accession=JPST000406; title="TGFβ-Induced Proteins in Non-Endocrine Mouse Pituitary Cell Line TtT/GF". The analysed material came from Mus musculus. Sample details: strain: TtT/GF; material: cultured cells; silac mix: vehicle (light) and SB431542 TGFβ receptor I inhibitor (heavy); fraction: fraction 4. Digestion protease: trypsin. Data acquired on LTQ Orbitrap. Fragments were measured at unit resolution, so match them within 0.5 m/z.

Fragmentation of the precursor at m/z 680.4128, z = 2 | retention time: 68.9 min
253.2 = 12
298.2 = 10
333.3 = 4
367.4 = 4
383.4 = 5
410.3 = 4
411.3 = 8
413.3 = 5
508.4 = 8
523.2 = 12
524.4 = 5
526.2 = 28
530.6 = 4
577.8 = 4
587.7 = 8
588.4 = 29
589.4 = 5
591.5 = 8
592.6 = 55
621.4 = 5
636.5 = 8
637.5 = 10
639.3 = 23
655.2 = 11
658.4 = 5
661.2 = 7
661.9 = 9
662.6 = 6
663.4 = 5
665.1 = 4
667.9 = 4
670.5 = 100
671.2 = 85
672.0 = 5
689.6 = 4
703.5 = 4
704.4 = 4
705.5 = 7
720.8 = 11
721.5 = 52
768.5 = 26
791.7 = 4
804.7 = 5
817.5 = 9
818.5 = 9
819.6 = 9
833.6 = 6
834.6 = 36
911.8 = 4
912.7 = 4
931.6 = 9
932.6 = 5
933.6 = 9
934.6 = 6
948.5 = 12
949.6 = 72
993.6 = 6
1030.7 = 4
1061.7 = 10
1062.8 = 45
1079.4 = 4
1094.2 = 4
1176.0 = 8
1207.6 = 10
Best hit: IAILDIEPQTLK[Label:13C(6)] (0.99)
Molecular formula: C56[13C]6H108N14O19; Theoretical neutral mass: 1358.8116 Da; Intensity explained: 60%; Backbone bonds with an ion: 8 of 11; Source protein: 55 kDa erythrocyte membrane protein (Mpp1, P70290); Species: Mus musculus; Observed mass: 1358.811 Da
Peak identities: prec-H2O 2+ at 671.2, y8 at 949.6, y5 at 592.6, y6 at 721.5, y9 at 1062.8, y7 at 834.6, y10 2+ at 588.4, b5 at 526.2, b7 at 768.5, b6 at 639.3, b3 at 298.2, b11 at 1207.6, y7-NH3 at 817.5, y8-H2O at 931.6, b4 at 411.3, y10 at 1176.0, b5-H2O at 508.4, b9 at 993.6, a4 at 383.4, b6-H2O at 621.4, y3 at 367.4, y6-NH3 at 704.4, y6-H2O at 703.5